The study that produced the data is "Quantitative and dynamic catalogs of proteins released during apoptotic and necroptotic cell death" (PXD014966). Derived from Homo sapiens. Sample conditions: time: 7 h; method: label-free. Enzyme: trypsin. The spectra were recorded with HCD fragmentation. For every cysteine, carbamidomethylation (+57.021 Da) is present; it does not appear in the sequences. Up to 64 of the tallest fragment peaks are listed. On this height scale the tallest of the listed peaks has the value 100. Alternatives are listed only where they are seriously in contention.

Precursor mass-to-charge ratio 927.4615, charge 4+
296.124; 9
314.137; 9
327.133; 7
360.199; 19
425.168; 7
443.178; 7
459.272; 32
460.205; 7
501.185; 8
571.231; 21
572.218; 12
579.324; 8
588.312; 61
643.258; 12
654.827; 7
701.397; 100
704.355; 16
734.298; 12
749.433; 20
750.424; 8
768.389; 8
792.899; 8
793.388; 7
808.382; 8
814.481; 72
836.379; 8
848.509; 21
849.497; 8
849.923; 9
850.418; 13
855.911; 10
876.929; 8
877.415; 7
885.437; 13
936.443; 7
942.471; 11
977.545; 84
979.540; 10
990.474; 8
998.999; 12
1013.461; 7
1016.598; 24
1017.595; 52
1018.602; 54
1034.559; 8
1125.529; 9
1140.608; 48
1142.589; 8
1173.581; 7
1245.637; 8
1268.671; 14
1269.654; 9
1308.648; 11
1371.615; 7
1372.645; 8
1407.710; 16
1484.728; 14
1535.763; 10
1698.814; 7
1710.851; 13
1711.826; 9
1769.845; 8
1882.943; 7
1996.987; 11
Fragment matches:
701.40 y6
977.55 y8
814.48 y7
588.31 y5
1140.61 y9
459.27 y4
848.51 b8
749.43 b7
360.20 y3
704.36 b13^2+
1407.71 b13
1268.67 y10
1484.73 y12
885.44 b16^2+
1710.85 y14
850.42 b15^2+ 13C
999.00 b18^2+
734.30 int. PESEQY
1996.99 b18
1308.65 b12
1535.76 b14
855.91 y14^2+
314.14 int. PES
296.12 int. PES-H2O
849.92 b15^2+
768.39 b14^2+
579.32 b5
876.93 b16-NH3^2+
1034.56 b10
990.47 b18-NH3^2+
1769.85 b16
1882.94 b17
327.13 int. YY
1698.81 b15
443.18 int. PESE
654.83 b12^2+
Possible identities:
1. VTQHLGIVGECNVQYALNPESEQYYIIEVNAR (confidence 99%)
Modified residues: only the fixed ones
Monoisotopic mass: 3705.8097 Da
Cleavages seen: 20 of 31
Protein: Multifunctional protein CAD (CAD, P27708)
Protein's organism: Homo sapiens